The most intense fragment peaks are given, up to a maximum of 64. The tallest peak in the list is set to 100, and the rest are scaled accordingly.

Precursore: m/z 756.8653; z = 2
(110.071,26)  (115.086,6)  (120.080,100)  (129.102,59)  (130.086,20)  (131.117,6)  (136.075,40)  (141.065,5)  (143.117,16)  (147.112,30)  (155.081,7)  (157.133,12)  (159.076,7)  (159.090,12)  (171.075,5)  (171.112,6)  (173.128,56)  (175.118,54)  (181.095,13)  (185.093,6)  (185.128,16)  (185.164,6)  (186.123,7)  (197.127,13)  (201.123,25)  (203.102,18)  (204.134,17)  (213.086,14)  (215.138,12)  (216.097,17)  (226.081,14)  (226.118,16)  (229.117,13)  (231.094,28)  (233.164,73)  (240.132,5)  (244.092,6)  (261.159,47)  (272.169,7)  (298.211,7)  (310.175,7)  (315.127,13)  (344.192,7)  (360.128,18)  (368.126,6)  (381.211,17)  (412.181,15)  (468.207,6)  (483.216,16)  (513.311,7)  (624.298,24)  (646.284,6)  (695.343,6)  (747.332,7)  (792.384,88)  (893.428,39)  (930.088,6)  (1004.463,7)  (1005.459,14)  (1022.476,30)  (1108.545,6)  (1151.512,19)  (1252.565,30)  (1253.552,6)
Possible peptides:
1. LFTEETPAGE[Carbamidomethyl]AYK (confidence 75%)
2. something else (confidence 25%)
Measured neutral mass: 1511.716 Da
Peak assignments:
(110.071,26)[?]  (115.086,6)[?]  (120.080,100)[Imm-F]  (129.102,59)[y1-H2O]  (130.086,20)[y1-NH3]  (131.117,6)[?]  (136.075,40)[Imm-Y]  (141.065,5)[?]  (143.117,16)[?]  (147.112,30)[y1]  (155.081,7)[?]  (157.133,12)[?]  (159.076,7)[?]  (159.090,12)[?]  (171.075,5)[?]  (171.112,6)[?]  (173.128,56)[?]  (175.118,54)[?]  (181.095,13)[?]  (185.093,6)[?]  (185.128,16)[?]  (185.164,6)[?]  (186.123,7)[?]  (197.127,13)[?]  (201.123,25)[?]  (203.102,18)[int. TE-CO]  (204.134,17)[?]  (213.086,14)[int. TE-H2O]  (215.138,12)[?]  (216.097,17)[int. GE[Carbamidomethyl]-CO]  (226.081,14)[int. GE[Carbamidomethyl]-H2O]  (226.118,16)[int. PAG]  (229.117,13)[?]  (231.094,28)[int. TE]  (233.164,73)[a2]  (240.132,5)[?]  (244.092,6)[int. GE[Carbamidomethyl]]  (261.159,47)[b2]  (272.169,7)[?]  (298.211,7)[?]  (310.175,7)[y2]  (315.127,13)[int. AGE[Carbamidomethyl]]  (344.192,7)[b3-H2O]  (360.128,18)[?]  (368.126,6)[?]  (381.211,17)[y3]  (412.181,15)[int. PAGE[Carbamidomethyl]]  (468.207,6)[?]  (483.216,16)[int. PAGE[Carbamidomethyl]A]  (513.311,7)[?]  (624.298,24)[y5]  (646.284,6)[int. PAGE[Carbamidomethyl]AY]  (695.343,6)[y6]  (747.332,7)[?]  (792.384,88)[y7]  (893.428,39)[y8]  (930.088,6)[?]  (1004.463,7)[y9-H2O]  (1005.459,14)[y9-NH3]  (1022.476,30)[y9]  (1108.545,6)[?]  (1151.512,19)[y10]  (1252.565,30)[y11]  (1253.552,6)[?]

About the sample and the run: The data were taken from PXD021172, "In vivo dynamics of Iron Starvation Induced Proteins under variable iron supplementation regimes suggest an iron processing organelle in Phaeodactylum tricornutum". The sample comes from Phaeodactylum tricornutum. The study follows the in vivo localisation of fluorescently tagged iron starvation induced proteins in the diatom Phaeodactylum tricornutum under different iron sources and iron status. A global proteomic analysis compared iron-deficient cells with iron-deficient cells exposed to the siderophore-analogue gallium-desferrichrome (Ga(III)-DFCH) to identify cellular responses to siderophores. Experimental condition: material: cells. Protein digestion was performed with trypsin. Acquired on Q Exactive Plus.